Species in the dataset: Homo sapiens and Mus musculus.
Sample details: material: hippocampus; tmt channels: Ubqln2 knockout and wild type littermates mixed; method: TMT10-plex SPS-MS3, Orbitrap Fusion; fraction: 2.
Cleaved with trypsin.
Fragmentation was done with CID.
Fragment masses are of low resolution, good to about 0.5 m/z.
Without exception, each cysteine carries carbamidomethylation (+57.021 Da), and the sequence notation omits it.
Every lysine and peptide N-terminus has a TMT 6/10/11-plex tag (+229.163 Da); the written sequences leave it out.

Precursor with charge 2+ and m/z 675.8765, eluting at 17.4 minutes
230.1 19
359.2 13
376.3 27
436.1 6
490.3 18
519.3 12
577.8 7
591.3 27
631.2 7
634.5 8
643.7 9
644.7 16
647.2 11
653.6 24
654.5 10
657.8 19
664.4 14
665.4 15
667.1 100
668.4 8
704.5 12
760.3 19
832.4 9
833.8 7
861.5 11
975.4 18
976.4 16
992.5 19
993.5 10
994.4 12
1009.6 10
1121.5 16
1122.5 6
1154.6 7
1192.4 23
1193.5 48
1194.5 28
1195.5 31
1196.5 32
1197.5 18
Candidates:
#1 ECQLTNK - confident
Precursor error: +0.4 ppm | Matched intensity: 42% | Cleavages seen: 6 of 6 | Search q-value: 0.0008 | Order not fixed by the main ion series: none
Matched peaks:
* 359.2 = b_1
* 376.3 = y_1
* 490.3 = y_2
* 519.3 = b_2
* 591.3 = y_3
* 647.2 = b_3
* 667.1 = prec-H2O 2+
* 704.5 = y_4
* 760.3 = b_4
* 832.4 = y_5
* 861.5 = b_5
* 975.4 = b_6
* 992.5 = y_6
* 993.5 = y_6 isotope